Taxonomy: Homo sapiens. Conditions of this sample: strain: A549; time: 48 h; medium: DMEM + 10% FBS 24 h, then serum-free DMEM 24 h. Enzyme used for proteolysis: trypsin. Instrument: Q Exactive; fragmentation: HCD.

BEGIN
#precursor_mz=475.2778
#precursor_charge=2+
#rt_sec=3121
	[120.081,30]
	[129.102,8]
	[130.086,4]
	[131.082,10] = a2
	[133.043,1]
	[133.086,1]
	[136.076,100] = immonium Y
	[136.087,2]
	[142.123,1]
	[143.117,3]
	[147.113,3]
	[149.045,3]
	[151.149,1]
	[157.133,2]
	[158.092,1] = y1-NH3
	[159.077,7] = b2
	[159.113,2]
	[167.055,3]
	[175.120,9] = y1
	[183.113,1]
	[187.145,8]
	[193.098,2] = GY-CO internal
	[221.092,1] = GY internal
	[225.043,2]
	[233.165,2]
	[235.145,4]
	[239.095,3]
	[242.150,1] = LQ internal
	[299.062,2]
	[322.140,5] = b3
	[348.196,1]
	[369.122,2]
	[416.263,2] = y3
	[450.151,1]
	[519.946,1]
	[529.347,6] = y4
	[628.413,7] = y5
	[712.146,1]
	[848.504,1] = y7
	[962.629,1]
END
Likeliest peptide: TGYVLQIR
Conf.: 99%
Modifications: none | Chemical formula: C43H72N12O12 | Calculated monoisotopic mass: 948.5393 Da | Bonds covered: 6 of 7 | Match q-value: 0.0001 | Protein: Pappalysin-1 (PAPPA, Q13219) | Residues whose order the peaks leave open: Q6-I7